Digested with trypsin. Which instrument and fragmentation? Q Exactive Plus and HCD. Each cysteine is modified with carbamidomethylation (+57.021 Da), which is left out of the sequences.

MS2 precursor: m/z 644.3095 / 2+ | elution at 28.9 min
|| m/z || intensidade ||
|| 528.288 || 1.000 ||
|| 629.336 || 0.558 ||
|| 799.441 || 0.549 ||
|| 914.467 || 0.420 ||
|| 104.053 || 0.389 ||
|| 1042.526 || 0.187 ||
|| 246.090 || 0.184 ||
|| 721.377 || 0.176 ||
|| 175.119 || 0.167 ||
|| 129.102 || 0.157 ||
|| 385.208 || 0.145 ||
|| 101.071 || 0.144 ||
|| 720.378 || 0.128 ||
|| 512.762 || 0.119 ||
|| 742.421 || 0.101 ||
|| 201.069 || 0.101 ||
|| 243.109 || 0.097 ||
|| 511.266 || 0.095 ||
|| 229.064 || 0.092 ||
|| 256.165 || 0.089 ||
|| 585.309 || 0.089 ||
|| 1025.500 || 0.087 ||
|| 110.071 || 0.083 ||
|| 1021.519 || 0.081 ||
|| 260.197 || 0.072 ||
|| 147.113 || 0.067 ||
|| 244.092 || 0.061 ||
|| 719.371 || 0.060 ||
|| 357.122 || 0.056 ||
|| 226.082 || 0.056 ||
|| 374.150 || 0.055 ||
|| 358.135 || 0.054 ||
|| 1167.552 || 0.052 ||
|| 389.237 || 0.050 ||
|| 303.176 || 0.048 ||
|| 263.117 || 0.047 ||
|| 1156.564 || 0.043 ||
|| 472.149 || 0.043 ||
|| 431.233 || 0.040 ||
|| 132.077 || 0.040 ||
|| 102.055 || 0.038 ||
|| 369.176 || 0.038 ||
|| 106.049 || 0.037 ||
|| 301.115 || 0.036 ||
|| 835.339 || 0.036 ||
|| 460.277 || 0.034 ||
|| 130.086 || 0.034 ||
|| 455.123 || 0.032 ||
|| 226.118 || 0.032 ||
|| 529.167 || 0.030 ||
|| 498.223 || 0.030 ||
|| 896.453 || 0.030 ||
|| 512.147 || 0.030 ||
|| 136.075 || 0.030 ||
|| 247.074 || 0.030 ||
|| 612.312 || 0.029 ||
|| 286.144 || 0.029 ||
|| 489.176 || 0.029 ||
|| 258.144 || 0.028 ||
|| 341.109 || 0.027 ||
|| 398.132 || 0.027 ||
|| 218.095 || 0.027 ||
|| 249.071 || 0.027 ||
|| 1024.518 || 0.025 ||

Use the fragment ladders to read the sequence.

The precursor appears at m/z 644.3095 with charge 2+; its neutral mass is 1286.604 Da.

From the C-terminus, the y series, with water plus one proton (19.018) as its origin:
y1 175.119: +156.101 = R
y2 303.176: +128.057 = Q
y3 431.233: +128.057 = Q
y4 528.288: +97.055 = P
y5 629.336: +101.048 = T
y6 742.421: +113.085 = L/I
y7 799.441: +57.020 = G
y8 914.467: +115.026 = D
y9 1042.526: +128.059 = Q
y10 1156.564: +114.038 = N
MH+ - last y ion: 131.05 = M

b series, reading in from the N-terminus, initial value a proton (1.007):
b2 246.090: +245.083 = possibly M + N
b3 374.150: +128.060 = Q
b4 489.176: +115.026 = D

MNQDGLTPQQR matches; calculated mass 1286.604 Da. The ladders do not distinguish L from I.

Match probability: 99%
Peak labels: 101.071 (imm(Q)) | 104.053 (imm(M)) | 175.119 (y1) | 218.095 (a2) | 226.118 (int PQ) | 229.064 (b2-NH3) | 243.109 (int NQ) | 244.092 (int QD) | 246.090 (b2) | 301.115 (int QDG) | 303.176 (y2) | 357.122 (b3-NH3) | 358.135 (int NQD) | 374.150 (b3) | 431.233 (y3) | 472.149 (b4-NH3) | 489.176 (b4) | 511.266 (y4-NH3) | 512.762 (y9-H2O^2) | 528.288 (y4) | 529.167 (b5-NH3) | 612.312 (y5-NH3) | 629.336 (y5) | 742.421 (y6) | 799.441 (y7) | 896.453 (y8-H2O) | 914.467 (y8) | 1024.518 (y9-H2O) | 1025.500 (y9-NH3) | 1042.526 (y9) | 1156.564 (y10)